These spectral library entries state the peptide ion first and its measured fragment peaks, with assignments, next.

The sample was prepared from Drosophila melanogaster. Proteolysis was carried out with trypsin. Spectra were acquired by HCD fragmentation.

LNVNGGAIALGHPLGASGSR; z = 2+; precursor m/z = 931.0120
110.072	16 <H immonium>
129.103	21
147.113	11
175.120	19 <y1>
228.136	53 <b2>
252.407	8
269.225	8
272.174	8
303.386	40
303.408	78
342.179	11
357.252	9
390.673	8
406.206	12 <y4>
426.272	8
534.266	19 <y6>
564.279	9
592.276	10
609.303	19 <b7-NH3>
626.327	13 <b7>
673.700	22
673.770	17
744.403	100 <y8>
767.910	12 <y17^2+>
881.465	28 <y9>
938.483	67 <y10>
986.558	10
1051.571	44 <y11>
1089.620	15 <a12>
1107.574	10
1117.612	16 <b12>
1122.606	63 <y12>
1225.749	9
1235.687	32 <y13>
1257.651	9
1287.700	12
1306.725	12 <y14>
1420.768	11 <y16>
1534.811	17 <y17>
1681.008	9
Assignment confidence: high, 99%

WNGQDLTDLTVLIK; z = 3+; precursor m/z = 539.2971
120.082	22
129.103	27 <y1-H2O>
130.066	19
130.087	34 <y1-NH3>
132.081	22
136.077	21
147.113	64 <y1>
159.092	99 <W immonium>
170.061	53
201.124	53 <internal TV>
217.083	29 <internal TD>
229.120	18 <internal DL>
260.198	46 <y2>
284.103	45 <b2-NH3>
296.198	18 <internal LTV-H2O>
301.131	27 <b2>
303.388	42
303.410	41
312.157	23 <internal DLT-H2O>
314.209	31 <internal LTV>
330.167	30 <internal DLT>
373.283	48 <y3>
411.225	28
427.293	18 <internal LTVL>
429.236	17 <internal DLTV>
472.351	38 <y4>
486.212	23 <b4>
512.275	18
542.322	21
567.187	18
573.400	100 <y5>
583.231	18 <b5-H2O>
584.212	61 <b5-NH3>
601.239	87 <b5>
675.529	29
686.482	57 <y6>
697.298	19 <b6-NH3>
801.512	95 <y7>
902.557	58 <y8>
930.398	16 <b8>
Assignment confidence: high, 99%

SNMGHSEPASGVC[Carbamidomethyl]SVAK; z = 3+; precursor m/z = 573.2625
104.054	29 <M immonium>
110.072	18 <H immonium>
115.087	13
129.103	60 <y1-H2O>
130.087	10 <y1-NH3>
143.118	12
147.114	21 <y1>
171.113	13
175.119	16
202.083	27 <b2>
209.532	34
209.545	82
218.150	11 <y2>
244.167	28
272.106	11
302.647	15
303.391	23
303.412	10
404.250	11 <y4>
422.750	24
455.708	15
507.234	12
564.284	43 <y5>
604.290	100
663.351	11 <y6>
715.316	15
720.375	31 <y7>
725.269	13 <b7-H2O>
726.251	13 <b7-NH3>
732.351	13
733.335	24
743.279	41 <b7>
758.315	12
807.406	61 <y8>
844.494	44
878.437	12 <y9>
911.370	10 <b9>
961.427	20
975.497	19 <y10>
986.408	12
Assignment confidence: high, 99%